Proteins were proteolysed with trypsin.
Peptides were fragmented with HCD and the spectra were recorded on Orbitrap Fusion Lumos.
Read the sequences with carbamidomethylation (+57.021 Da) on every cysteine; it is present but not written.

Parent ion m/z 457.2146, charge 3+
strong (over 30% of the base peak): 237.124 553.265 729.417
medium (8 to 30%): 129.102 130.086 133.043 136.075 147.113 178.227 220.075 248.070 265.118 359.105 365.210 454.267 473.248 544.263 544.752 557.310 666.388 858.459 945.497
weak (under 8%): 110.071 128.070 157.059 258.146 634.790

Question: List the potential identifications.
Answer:
1) TYCSEPEKVEK | firm

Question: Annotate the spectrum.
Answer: 129.10: y1-H2O; 130.09: y1-NH3; 133.04: imm C(cam); 136.08: imm Y; 147.11: y1; 220.08: int. CS-CO; 237.12: a2; 248.07: int. CS; 258.15: y2-H2O; 265.12: b2; 365.21: y6(2+); 454.27: int. PEKV; 473.25: y8(2+); 544.26: y9-H2O(2+); 544.75: y9-NH3(2+); 553.27: y9(2+); 634.79: y10(2+); 729.42: y6; 858.46: y7; 945.50: y8

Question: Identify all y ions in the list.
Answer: y1, y6, y7, y8, y9 and y10.